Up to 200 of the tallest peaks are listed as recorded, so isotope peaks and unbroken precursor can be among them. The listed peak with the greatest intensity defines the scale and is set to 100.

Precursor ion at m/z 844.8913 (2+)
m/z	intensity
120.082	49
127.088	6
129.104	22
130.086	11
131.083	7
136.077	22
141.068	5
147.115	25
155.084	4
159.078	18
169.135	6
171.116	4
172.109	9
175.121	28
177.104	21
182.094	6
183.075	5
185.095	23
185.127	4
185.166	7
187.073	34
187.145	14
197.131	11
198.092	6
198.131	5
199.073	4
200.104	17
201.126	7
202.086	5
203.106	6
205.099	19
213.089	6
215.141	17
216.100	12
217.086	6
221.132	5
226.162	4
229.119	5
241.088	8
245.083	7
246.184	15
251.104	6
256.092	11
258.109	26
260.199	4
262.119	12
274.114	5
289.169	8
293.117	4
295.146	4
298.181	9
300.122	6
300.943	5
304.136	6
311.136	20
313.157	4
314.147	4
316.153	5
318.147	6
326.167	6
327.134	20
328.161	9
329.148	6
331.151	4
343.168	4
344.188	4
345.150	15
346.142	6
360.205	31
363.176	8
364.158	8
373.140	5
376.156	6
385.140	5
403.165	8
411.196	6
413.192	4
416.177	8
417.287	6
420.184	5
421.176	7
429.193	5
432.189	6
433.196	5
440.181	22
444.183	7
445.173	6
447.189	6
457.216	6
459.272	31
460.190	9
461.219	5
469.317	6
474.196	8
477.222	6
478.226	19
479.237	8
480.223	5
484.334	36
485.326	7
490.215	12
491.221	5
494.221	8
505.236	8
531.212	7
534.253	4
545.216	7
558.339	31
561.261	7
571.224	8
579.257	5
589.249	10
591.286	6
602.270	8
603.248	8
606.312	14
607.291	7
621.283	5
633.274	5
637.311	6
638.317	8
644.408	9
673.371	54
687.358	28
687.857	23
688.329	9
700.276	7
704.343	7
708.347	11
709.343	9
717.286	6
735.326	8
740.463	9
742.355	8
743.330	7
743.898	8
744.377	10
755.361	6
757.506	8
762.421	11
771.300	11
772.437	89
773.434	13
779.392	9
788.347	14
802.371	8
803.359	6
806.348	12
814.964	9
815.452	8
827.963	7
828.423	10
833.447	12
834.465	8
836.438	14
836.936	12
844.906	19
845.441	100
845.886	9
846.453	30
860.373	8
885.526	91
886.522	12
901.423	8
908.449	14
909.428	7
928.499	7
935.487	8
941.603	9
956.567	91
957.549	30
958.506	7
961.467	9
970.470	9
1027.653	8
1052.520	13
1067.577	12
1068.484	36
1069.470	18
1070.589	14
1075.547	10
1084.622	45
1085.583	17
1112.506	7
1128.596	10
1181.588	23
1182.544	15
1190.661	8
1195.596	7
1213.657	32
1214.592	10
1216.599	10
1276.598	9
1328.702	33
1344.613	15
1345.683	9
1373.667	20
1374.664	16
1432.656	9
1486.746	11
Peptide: DAASYIC[Carbamidomethyl]EAAFDEVK [0.95]
Modified residues: carbamidomethylation on C7
Formula: C73H109N17O27S
Error: +16.6 ppm
Intensity explained: 14%
Cleavages seen: 10 of 14
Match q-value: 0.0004
Specificity: one end was not made by the enzyme
Assignments:
mz,ion
120.082,imm. F
1068.484,y9
187.073,b2
258.109,b3
147.115,y1
129.104,y1-H2O
136.077,imm. Y
327.134,b4-H2O
159.078,a2
246.184,y2
345.150,b4
1344.613,y11
908.449,y8
708.347,y6
130.086,y1-NH3
779.392,y7
743.330,y13-NH3^2
591.286,y10^2
621.283,b6

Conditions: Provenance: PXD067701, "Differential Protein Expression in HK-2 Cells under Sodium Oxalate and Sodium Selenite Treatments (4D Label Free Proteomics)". Derived from Homo sapiens. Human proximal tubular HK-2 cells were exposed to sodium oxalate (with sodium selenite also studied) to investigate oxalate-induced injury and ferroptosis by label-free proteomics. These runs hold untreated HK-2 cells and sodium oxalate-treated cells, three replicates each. The digesting enzyme was trypsin. Instrument: Q Exactive (fragmentation by HCD).